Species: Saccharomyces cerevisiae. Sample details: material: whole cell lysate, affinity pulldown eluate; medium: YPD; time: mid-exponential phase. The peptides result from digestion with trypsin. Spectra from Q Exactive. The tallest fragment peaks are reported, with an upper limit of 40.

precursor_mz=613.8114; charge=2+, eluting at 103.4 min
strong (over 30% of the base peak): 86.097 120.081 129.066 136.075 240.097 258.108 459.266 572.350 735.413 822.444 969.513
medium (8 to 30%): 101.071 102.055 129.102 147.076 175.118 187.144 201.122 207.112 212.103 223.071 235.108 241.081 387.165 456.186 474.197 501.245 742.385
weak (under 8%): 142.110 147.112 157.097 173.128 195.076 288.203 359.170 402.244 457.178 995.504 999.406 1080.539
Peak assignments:
y1	175.118
y2	288.203
y3	402.244
y4	459.266
y5	572.350
y6	735.413
y7	822.444
y8	969.513
b2	258.108
y9-NH3	1080.539
b2-H2O	240.097
b2-NH3	241.081
b3-H2O	387.165
b4-H2O	474.197
a1	102.055
internal FS-CO	207.112
internal FS	235.108
imm L/I	86.097
imm Q	101.071
imm F	120.081
imm Y	136.075
Proposed peptide: EQFSYLGNLR
P(correct): 99%
Not ruled out: none found
Mods: none; Error: -0.7 ppm; Share of listed intensity explained: 76%; Bonds covered: 8 of 9; Protein's organism: Saccharomyces cerevisiae; Measured neutral mass: 1225.608 Da